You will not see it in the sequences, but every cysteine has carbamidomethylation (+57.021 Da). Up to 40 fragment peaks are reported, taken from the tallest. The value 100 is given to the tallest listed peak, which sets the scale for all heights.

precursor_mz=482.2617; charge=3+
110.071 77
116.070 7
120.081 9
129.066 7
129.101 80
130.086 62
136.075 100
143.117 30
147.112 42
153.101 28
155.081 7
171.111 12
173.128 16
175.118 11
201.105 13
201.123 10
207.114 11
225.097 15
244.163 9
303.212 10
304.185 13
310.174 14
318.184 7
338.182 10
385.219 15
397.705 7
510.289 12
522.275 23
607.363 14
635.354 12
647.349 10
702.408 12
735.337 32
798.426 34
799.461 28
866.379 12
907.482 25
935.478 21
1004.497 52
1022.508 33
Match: IDRHLYHSLYK (0.99)
Bond coverage: 8 of 10 | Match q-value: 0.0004 | Protein: Ribosomal protein L19 (DASC09_034210, A0AAV5QN92) | Protein positions: 127-137 | Neutral mass: 1443.763 Da
Peak identities:
136.075  immonium Y
129.101  y1-H2O
110.071  immonium H
130.086  y1-NH3
1004.497  b8-H2O
147.112  y1
798.426  b6
1022.508  b8
907.482  a7
522.275  b4
935.478  b7
385.219  b3
225.097  internal-HS
310.174  y2
607.363  a5
635.354  b5
510.289  y4
201.123  a2
338.182  internal-HSL
647.349  y5
318.184  b5 2+

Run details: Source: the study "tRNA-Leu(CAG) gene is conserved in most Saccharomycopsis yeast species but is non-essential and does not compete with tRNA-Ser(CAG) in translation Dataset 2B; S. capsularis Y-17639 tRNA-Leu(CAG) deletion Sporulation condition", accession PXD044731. The sample was obtained from Saccharomycopsis capsularis. Experimental condition: strain: NRRL Y-17639; genotype: tRNA-Leu(CAG) deletion; material: cells; treatment: sporulation condition; medium: YM agar; time: 24 days at 25 °C. Peptides were produced with trypsin as the protease. Data acquired on Q Exactive. Where isotope peaks gave a fragment's charge, it was converted to its singly charged m/z.